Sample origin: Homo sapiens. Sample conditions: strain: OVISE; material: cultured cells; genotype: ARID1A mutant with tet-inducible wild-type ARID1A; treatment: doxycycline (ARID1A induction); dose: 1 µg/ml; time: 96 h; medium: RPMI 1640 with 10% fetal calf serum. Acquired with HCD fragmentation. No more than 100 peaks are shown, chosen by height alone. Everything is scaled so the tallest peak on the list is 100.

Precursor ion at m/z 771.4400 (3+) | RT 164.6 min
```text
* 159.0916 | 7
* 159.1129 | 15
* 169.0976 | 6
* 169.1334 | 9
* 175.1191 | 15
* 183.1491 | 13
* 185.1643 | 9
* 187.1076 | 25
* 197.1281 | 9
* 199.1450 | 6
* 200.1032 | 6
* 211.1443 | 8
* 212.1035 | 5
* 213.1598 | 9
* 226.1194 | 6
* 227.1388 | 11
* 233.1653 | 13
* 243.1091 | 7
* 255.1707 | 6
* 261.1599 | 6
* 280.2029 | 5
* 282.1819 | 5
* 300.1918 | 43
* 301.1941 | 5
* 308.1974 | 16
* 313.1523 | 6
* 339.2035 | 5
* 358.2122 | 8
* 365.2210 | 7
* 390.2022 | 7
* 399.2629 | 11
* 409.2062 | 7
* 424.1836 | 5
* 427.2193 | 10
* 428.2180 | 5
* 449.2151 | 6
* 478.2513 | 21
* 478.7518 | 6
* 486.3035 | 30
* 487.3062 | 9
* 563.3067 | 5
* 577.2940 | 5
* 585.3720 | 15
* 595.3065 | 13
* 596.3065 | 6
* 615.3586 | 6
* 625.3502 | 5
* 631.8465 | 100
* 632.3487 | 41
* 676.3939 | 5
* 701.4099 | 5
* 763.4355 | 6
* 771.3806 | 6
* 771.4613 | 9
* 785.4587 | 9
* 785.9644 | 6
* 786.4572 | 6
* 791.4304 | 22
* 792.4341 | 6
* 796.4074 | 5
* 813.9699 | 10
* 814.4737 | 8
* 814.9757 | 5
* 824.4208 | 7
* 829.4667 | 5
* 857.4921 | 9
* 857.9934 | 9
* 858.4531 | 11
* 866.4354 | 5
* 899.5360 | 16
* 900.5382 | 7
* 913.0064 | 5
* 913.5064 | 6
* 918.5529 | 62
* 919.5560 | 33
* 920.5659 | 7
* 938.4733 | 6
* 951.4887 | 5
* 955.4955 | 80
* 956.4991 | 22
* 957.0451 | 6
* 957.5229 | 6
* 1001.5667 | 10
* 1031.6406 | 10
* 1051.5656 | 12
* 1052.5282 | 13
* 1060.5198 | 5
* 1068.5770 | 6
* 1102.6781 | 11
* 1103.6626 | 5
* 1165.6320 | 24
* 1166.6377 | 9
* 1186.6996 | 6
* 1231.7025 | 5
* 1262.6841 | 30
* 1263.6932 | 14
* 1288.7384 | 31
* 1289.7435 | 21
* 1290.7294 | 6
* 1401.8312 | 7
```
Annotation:
175.1191 → y1+ +R
486.3035 → y4+ +PTL
585.3720 → y5+ +V
918.5529 → y8+ +PHV
1031.6406 → y9+ +L
1102.6781 → y10+ +A
1288.7384 → y12+ +GE
1401.8312 → y13+ +L
701.4099 → y13++
785.4587 → y15++ +PA
813.9699 → y16++ +G
857.4921 → y17++ +S
957.0451 → y19++ +AQ
187.1076 → b2+ +SV
300.1918 → b3+ +I
399.2629 → b4+ +V
913.0064 → y18-NH3++
169.0976 → b2-H2O+
282.1819 → b3-H2O+
1262.6841 → b14-H2O+
159.1129 → a2+
226.1194 → int(GPA)
313.1523 → int(SGPA)
339.2035 → int(GPAL)
301.1941 → b3+ iso1
487.3062 → y4+ iso1
785.9644 → y15++ iso1
814.4737 → y16++ iso1
814.9757 → y16++ iso2
857.9934 → y17++ iso1
913.5064 → y18-NH3++ iso1
919.5560 → y8+ iso1
920.5659 → y8+ iso2
1263.6932 → b14-H2O+ iso1
1289.7435 → y12+ iso1
Proposed sequence: SVIVAQSGPALGEALPHVVPTLR picked at isotope +1
Match confidence: 55%
Alternative assignments: SVIVAQ(+0.98)SGPALGEALPHVVPTLR (30%)
Deamidation and a 13C precursor both add about 1 Da.
From protein: Dynein axonemal assembly factor 5 (DNAAF5, Q86Y56)
Position in protein: 588-610
Observed mass: 2311.298 Da (M+1 peak)